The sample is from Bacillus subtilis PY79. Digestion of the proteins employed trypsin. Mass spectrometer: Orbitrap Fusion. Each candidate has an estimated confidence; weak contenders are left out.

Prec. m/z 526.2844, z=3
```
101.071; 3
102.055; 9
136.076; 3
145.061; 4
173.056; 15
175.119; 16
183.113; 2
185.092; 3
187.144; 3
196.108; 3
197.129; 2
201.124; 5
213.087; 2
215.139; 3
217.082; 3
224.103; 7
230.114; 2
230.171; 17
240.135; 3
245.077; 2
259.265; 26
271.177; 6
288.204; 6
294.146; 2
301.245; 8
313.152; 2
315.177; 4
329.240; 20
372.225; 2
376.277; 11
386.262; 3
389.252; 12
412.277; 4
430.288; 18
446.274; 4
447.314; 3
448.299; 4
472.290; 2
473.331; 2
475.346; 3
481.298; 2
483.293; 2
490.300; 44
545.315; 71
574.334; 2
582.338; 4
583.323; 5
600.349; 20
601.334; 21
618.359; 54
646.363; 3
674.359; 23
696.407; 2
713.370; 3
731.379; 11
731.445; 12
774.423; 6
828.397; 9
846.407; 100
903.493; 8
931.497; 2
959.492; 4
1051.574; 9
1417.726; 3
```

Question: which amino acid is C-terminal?
Arginine, symbol R.

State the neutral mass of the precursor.
Applying (m/z − 1.00728) × 3 yields 1575.831 Da.

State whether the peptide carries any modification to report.
Yep: a TMT 6/10/11-plex tag on the N-terminus and deamidation on N3.

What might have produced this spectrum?
(+229.16)-VTN(+0.98)EGDIQTTLR
Match probability: 99%

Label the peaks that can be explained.
b6 = 846.407, b3 = 545.315, y5 = 618.359, y4 = 490.300, b4 = 674.359, y5-NH3 = 601.334, b1 = 329.240, y5-H2O = 600.349, b2 = 430.288, whole tag = 230.171, y1 = 175.119, internal GD = 173.056, y6 = 731.445, y3 = 389.252, b5 = 731.379, immonium E = 102.055, b6-H2O = 828.397, a1 = 301.245, y8 = 903.493, y2 = 288.204, y2-NH3 = 271.177, b7 = 959.492, internal GD-CO = 145.061, b2-H2O = 412.277, internal TL = 215.139, a4 = 646.363, immonium Q = 101.071, internal TN(+0.98) = 217.082, b5-H2O = 713.370, internal TL-CO = 187.144, internal N(+0.98)E = 245.077, y3-NH3 = 372.225, y4-H2O = 472.290, a7 = 931.497, internal QT = 230.114, internal TL-H2O = 197.129